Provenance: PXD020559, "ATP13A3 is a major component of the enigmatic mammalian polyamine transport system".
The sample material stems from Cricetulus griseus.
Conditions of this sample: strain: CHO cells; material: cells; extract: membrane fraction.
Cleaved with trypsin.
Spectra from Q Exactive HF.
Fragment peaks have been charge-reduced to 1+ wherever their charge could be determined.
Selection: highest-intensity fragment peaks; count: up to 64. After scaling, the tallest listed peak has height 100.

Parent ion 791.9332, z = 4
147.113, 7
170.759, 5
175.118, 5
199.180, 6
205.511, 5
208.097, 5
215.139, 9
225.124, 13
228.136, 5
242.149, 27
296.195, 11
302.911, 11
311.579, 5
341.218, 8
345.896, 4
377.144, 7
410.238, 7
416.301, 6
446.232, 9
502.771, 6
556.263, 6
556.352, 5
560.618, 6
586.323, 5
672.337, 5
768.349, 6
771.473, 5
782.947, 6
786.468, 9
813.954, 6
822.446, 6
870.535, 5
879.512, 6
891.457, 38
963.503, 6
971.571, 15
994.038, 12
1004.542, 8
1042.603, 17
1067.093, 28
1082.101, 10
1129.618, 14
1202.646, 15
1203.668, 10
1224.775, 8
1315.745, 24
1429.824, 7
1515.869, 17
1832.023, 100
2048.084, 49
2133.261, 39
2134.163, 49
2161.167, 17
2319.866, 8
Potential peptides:
  NPDPTAPVVLLSEPAC(+57.02)AHALEALATLLRPK 60%
Neutral mass: 3163.704 Da
Peak labels: 147.113 y1, 296.195 int. PVV, 556.352 y10++, 891.457 b9, 1004.542 b10, 1224.775 y11, 1832.023 y17, 2048.084 y19, 2161.167 y20